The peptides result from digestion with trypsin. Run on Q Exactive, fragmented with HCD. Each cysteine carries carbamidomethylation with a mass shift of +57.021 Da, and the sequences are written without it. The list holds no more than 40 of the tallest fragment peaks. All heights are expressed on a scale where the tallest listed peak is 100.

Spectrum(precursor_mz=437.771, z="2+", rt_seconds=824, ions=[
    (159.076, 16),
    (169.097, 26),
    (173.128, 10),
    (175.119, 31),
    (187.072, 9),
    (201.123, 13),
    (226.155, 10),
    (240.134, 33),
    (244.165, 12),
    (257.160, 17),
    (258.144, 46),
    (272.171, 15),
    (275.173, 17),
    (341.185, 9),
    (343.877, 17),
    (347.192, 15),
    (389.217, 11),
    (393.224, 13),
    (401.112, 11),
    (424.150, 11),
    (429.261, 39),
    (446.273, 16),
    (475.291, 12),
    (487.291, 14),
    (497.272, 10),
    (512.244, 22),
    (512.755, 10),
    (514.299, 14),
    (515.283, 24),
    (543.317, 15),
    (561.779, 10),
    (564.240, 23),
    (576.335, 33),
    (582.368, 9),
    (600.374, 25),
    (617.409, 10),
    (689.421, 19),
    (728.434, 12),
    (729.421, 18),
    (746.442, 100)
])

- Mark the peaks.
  [(169.10, "b2-NH3+"), (173.13, "int SL-CO"), (201.12, "int SL"), (257.16, "y2-H2O+"), (258.14, "y2-NH3+"), (275.17, "y2+"), (429.26, "p-NH3++"), (475.29, "y4+"), (487.29, "b5+"), (576.34, "y5+"), (582.37, "b6-H2O+"), (600.37, "b6+"), (689.42, "y6+"), (728.43, "b7+"), (729.42, "y7-NH3+"), (746.44, "y7+")]

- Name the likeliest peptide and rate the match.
  KGITSLQK 99%

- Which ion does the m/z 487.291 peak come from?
  The identity of the m/z 487.291 peak is b5+: the first 5 residues (KGITS), charge 1+.

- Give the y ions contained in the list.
  y2, y4, y5, y6 and y7.